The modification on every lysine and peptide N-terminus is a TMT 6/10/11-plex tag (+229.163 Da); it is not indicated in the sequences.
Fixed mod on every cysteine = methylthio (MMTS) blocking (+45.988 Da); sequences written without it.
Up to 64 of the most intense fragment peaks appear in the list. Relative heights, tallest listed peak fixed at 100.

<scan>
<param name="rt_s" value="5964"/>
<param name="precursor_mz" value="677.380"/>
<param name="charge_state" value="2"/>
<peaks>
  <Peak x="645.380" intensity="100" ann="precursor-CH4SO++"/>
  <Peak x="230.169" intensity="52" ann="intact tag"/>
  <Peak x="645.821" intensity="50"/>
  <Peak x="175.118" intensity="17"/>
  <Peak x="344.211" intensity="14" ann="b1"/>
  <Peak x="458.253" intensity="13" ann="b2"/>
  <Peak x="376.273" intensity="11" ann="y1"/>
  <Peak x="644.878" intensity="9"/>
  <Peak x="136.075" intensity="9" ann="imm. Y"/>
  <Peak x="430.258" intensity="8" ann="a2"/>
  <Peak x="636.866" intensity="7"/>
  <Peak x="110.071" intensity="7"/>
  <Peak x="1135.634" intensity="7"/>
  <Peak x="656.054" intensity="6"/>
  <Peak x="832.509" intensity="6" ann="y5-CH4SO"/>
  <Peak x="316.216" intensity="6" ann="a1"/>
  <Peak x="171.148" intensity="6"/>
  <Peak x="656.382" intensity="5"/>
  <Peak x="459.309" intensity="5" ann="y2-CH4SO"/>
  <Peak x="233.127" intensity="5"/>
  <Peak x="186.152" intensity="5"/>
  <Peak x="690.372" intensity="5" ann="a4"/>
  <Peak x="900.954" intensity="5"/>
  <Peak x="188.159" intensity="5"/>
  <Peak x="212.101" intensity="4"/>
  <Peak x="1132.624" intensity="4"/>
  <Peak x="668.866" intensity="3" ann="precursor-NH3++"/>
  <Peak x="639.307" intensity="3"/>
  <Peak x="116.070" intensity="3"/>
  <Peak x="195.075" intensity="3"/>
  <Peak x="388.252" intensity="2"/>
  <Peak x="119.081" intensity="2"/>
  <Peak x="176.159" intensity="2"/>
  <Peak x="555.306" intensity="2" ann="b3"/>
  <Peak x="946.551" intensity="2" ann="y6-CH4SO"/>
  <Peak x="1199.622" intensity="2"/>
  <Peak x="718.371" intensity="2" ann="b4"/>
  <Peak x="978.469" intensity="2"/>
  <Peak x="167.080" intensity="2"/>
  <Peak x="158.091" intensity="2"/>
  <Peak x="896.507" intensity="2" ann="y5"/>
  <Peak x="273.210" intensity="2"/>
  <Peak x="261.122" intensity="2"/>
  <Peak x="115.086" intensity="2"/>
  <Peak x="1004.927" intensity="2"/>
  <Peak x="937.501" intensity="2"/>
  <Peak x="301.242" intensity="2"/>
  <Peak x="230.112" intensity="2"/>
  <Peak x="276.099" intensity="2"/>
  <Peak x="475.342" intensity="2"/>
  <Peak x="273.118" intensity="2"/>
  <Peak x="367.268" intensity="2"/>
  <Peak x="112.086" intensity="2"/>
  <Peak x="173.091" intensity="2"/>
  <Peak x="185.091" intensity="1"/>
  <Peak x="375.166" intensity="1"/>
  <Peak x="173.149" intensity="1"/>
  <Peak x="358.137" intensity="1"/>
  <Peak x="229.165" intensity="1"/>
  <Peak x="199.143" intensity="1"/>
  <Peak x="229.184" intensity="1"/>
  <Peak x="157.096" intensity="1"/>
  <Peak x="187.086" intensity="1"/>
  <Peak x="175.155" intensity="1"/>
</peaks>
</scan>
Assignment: NNPYLM(+15.99)K [95%]
Molecular formula: C55[13C]8H102N12[15N]2O16S
Theoretical neutral mass: 1352.7528 Da
Source protein: Protein VAC14 homolog (Vac14, Q80W92)
Organism: Rattus norvegicus
Order not shown by the fragments: L5-M6

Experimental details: The study's record names Mus musculus and Rattus norvegicus. The study asks how soluble guanylyl cyclase (GC1) alpha subunit transfers nitrosothiols to other proteins (transnitrosation) under oxidative stress, including to oxidized thioredoxin 1 and RhoA. Cysteine S-nitrosation targets were identified by TMT-labelled quantitative proteomics with biotin-switch enrichment of modified peptides. Protease used: trypsin. Tandem mass spectra were obtained on Q Exactive HF.